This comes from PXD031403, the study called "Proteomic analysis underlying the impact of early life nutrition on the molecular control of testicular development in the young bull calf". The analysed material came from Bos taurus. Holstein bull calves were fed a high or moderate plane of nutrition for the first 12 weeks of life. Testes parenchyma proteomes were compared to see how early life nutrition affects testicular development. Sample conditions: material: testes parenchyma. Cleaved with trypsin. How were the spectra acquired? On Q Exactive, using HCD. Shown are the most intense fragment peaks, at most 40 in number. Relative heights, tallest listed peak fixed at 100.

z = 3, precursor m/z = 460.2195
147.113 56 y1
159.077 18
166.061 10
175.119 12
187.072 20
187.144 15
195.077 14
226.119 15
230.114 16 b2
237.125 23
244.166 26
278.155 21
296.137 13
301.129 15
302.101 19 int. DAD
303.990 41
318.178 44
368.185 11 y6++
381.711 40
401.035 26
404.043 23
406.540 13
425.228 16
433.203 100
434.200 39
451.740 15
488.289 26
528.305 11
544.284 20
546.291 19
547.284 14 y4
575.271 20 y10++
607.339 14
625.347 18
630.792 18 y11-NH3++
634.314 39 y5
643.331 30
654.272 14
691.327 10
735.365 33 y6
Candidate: TQDADLTSEDRK [highly likely, 90%]
Error: -0.4 ppm; Explained intensity: 24%; Backbone bonds with an ion: 5 of 11; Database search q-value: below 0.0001; Protein match: HAUS augmin like complex subunit 4 (HAUS4, E1BKA4); Residues: 99-110; Protein's organism: Bos taurus